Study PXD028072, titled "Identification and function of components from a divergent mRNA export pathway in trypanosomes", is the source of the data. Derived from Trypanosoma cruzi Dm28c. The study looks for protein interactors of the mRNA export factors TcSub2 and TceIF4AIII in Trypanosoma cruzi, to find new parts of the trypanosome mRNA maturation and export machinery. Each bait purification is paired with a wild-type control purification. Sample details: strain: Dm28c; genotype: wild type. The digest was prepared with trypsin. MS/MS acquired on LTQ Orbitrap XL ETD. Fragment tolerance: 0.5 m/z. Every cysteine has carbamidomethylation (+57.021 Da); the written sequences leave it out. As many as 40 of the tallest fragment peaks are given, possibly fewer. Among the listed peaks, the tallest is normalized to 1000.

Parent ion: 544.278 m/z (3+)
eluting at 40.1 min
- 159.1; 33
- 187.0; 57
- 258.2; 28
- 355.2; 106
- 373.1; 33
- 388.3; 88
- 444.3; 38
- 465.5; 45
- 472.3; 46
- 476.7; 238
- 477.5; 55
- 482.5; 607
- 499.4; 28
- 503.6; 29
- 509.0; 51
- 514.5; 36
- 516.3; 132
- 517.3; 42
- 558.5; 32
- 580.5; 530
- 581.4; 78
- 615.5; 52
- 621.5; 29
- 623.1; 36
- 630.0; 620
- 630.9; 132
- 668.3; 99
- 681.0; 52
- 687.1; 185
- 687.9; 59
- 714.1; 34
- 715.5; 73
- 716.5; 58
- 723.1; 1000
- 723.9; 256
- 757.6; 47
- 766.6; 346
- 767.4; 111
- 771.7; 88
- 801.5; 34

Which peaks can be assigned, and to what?
388.3 (y_3+) | 516.3 (y_4+) | 615.5 (y_5+) | 801.5 (y_7+) | 465.5 (y_8++) | 580.5 (y_10++) | 630.0 (y_11++) | 723.1 (y_12++) | 482.5 (y_12+++) | 766.6 (y_13++) | 373.1 (b_3+) | 472.3 (b_4+) | 509.0 (b_9++) | 558.5 (b_10++) | 499.4 (y_4-NH3+) | 355.2 (b_3-H2O+) | 517.3 (y_4+ 13C)

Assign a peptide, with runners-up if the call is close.
1. VSWVDDKGEVQVNR [confident, 99%]

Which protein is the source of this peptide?
Glutamate dehydrogenase (C4B63_57g131, O61083), residues 65 to 78; the same sequence is also encoded elsewhere (other genes: 10).